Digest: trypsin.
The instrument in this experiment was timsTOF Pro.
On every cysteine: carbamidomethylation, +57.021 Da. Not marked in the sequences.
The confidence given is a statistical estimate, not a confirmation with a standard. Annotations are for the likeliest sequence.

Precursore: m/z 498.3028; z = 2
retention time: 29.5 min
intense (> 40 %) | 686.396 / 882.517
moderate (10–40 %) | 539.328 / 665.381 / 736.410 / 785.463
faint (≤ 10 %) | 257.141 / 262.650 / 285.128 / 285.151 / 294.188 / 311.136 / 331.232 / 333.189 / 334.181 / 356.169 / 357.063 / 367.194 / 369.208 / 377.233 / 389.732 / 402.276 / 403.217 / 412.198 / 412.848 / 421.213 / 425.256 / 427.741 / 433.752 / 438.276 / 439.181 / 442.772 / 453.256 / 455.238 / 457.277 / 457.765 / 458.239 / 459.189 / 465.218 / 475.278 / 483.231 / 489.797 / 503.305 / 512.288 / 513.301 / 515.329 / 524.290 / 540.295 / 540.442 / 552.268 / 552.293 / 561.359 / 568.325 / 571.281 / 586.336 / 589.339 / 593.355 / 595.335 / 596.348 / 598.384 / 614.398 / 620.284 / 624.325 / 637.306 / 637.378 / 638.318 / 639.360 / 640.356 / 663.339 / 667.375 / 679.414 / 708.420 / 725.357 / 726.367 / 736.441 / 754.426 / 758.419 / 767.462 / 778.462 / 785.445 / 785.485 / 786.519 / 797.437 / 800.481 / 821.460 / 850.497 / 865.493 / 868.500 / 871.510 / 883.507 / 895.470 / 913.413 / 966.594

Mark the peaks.
- y3, 331.23
- b6++, 333.19
- internal-FHA, 356.17
- b7++, 389.73
- y4, 402.28
- b8++, 425.26
- internal-VFHA, 455.24
- b4, 457.28
- prec-NH3++, 489.80
- y5, 539.33
- internal-PVFHA, 552.29
- a6, 637.38
- b6, 665.38
- y6, 686.40
- b7, 778.46
- y7, 785.46
- y8-NH3, 865.49
- y8, 882.52

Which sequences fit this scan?
- IPVFHALAK (confidence 99%)

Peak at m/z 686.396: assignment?
mz=686.396; ion=y6; description=the last 6 residues (FHALAK), charge 1+

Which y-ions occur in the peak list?
y3, y4, y5, y6, y7 and y8.

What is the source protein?
GntR-family transcriptional regulator (CCNA_01854, A0A0H3C8C4), residues 45 to 53.